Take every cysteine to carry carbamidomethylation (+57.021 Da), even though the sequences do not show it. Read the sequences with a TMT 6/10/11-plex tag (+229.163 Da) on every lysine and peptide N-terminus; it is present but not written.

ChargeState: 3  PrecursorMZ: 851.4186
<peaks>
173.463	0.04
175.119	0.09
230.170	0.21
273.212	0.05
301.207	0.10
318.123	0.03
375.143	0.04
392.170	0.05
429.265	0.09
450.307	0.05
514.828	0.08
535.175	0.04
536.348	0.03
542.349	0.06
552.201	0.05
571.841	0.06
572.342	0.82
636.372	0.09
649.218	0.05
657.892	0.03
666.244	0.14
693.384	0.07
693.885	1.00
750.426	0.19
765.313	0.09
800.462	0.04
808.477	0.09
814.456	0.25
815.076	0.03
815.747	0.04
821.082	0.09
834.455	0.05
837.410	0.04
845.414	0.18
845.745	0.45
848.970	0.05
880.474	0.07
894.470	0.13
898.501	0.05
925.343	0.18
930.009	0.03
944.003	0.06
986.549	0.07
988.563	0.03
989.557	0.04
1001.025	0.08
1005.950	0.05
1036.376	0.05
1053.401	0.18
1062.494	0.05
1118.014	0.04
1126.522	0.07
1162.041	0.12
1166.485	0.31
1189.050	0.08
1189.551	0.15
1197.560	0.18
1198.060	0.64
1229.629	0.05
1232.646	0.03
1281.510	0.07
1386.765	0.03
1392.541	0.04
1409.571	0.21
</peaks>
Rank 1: AQLKEDQDIQCVNCGCR
Confidence: very strong
Elemental formula: C97[13C]8H176N30[15N]2O35S3
Calculated monoisotopic mass: 2551.2347 Da
Precursor mass error: -0.3 ppm
Observed mass: 2551.234 Da
Order taken from the database: G15-C16
Matched peaks: 175.119 [y1+], 392.170 [y3+], 552.201 [y4+], 666.244 [y5+], 765.313 [y6+], 925.343 [y7+], 1053.401 [y8+], 1166.485 [y9+], 1281.510 [y10+], 1409.571 [y11+], 1005.950 [y14++], 1062.494 [y15++], 1126.522 [y16++], 301.207 [b1+], 429.265 [b2+], 542.349 [b3+], 450.307 [b4++], 514.828 [b5++], 572.342 [b6++], 636.372 [b7++], 1386.765 [b8+], 693.885 [b8++], 750.426 [b9++], 814.456 [b10++], 894.470 [b11++], 944.003 [b12++], 1001.025 [b13++], 318.123 [y2-NH3+], 375.143 [y3-NH3+], 535.175 [y4-NH3+], 649.218 [y5-NH3+], 1036.376 [y8-NH3+], 1392.541 [y11-NH3+], 1118.014 [y16-NH3++], 273.212 [a1+], 845.414 [p-H2O+++], 845.745 [p-NH3+++], 230.170 [cleaved tag]

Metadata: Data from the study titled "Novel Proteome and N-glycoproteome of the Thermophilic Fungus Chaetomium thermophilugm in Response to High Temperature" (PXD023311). Derived from Thermochaetoides thermophila. Conditions of this sample: strain: CGMCC 3.17990; material: mycelium; medium: CCM medium; time: 3 days growth; temperature: 30, 50 and 55 °C mixed in one TMT set; fraction: 13. Peptides were generated by digestion with trypsin. The instrument was Q Exactive Plus, and the fragmentation method was HCD.